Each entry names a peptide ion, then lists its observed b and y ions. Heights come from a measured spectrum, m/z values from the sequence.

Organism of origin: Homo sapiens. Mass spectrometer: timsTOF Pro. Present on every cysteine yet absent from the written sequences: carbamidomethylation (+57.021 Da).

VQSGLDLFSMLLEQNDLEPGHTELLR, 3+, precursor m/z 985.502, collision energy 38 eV
461.759 [100%] y8^2;
600.299 [49%] b6;
713.383 [57%] b7;
860.451 [34%] b8;
882.450 [81%] y15^2;
922.510 [54%] y8;
1051.553 [37%] y9;
1121.562 [76%] y19^2;
1178.104 [57%] y20^2;
1191.608 [19%] b11;
1235.618 [25%] y21^2;
1292.160 [55%] y22^2;
1320.671 [56%] y23^2;
1364.187 [54%] y24^2

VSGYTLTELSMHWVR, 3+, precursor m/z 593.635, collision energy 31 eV
407.193 [27%] b4;
460.267 [45%] y3;
464.745 [52%] y7^2;
529.266 [49%] y8^2;
579.790 [75%] y9^2;
597.326 [15%] y4;
636.332 [33%] y10^2;
686.856 [27%] y11^2;
728.366 [16%] y5;
768.387 [26%] y12^2;
796.898 [32%] y13^2;
815.398 [27%] y6;
840.414 [100%] y14^2;
928.482 [24%] y7;
1057.525 [41%] y8;
1158.572 [20%] y9;
1271.656 [17%] y10

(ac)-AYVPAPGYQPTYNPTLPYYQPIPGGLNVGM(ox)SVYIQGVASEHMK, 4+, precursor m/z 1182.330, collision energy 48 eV
277.118 [71%] b2;
376.187 [69%] b3;
473.239 [71%] b4;
544.277 [76%] b5;
702.324 [100%] y6;
858.414 [39%] y8;
861.414 [34%] b8;
1095.538 [69%] y21^2;
1187.573 [47%] b11;
1262.620 [74%] y11

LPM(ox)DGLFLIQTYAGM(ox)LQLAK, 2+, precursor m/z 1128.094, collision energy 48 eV
218.150 [80%] y2;
530.228 [97%] b5;
643.312 [100%] b6;
790.380 [80%] b7;
847.471 [69%] y8;
1016.549 [54%] b9;
1111.582 [57%] y10;
1465.808 [63%] y13;
1612.877 [68%] y14

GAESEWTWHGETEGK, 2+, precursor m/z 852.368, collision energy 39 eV
333.177 [75%] y3;
434.225 [100%] y4;
563.267 [54%] y5;
620.289 [85%] y6;
660.262 [83%] b6;
757.348 [60%] y7;
761.310 [73%] b7;
943.427 [50%] y8;
947.389 [54%] b8;
1044.474 [68%] y9;
1084.448 [71%] b9;
1141.470 [29%] b10;
1359.596 [100%] y11